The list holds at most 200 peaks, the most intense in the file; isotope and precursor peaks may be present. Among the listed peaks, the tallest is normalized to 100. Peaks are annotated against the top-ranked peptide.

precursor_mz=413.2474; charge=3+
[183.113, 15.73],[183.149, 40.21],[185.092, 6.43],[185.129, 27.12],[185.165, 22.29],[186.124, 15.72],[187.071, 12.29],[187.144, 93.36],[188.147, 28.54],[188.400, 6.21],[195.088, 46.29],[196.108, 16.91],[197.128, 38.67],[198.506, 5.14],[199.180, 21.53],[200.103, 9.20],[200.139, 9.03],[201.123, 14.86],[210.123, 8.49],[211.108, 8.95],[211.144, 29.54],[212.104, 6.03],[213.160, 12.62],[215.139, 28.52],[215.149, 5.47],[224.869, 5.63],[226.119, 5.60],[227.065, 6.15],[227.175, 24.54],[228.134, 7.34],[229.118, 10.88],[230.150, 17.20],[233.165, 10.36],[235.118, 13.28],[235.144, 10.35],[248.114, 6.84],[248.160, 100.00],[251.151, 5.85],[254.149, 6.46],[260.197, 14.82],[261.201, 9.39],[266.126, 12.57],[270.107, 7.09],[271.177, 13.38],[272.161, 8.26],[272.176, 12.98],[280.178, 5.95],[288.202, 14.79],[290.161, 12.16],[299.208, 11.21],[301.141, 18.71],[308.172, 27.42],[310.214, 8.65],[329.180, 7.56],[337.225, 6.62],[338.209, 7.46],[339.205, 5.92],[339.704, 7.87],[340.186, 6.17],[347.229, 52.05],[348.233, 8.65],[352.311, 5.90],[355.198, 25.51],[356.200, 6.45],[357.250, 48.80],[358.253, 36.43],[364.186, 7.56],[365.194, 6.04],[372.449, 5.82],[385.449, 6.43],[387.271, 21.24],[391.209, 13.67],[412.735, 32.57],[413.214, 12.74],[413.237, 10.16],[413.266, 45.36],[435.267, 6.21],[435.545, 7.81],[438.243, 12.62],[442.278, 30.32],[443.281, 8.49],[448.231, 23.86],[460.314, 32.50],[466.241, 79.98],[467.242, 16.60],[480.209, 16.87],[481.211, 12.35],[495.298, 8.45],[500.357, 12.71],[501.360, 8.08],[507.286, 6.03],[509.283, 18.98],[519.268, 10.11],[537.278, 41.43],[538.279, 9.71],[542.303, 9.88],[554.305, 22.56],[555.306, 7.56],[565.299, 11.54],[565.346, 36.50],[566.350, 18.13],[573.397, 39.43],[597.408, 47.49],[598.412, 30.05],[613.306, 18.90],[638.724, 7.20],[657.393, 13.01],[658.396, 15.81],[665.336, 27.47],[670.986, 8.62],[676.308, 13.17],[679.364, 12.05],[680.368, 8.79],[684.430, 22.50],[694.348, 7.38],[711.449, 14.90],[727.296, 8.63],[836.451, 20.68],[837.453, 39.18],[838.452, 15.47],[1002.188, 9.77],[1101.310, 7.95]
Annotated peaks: 195.088 = b2+; 196.108 = b4-H2O++; 230.150 = y2-H2O+; 248.160 = y2+; 254.149 = int. GIT-H2O; 272.161 = int. GIT; 280.178 = a3+; 290.161 = b3-H2O+; 308.172 = b3+; 329.180 = int. GITG; 347.229 = y3+; 348.233 = y3+ iso1; 391.209 = b4-H2O+; 438.243 = a5+; 448.231 = b5-H2O+; 460.314 = y4+; 466.241 = b5+; 467.242 = b5+ iso1; 509.283 = a6+; 519.268 = b6-H2O+; 537.278 = b6+; 538.279 = b6+ iso1; 573.397 = y5+; 665.336 = b7+; 684.430 = y6-NH3+
Rank 1: HGITGAQLLVTK (very strong, 99%)
Calculated mass: 1236.7190 Da
Error: +1.1 ppm
Explained intensity: 30%
Bond coverage: 8 of 11
Protein: Glutamate 5-kinase (proB, Q8KCG4)
Location: 98-109
Species: Chlorobaculum tepidum
Neutral mass: 1236.720 Da

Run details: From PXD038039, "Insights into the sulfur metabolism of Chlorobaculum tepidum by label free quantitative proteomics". The specimen is from Chlorobaculum tepidum TLS. Enzyme used for proteolysis: trypsin. MS/MS fragmentation: HCD.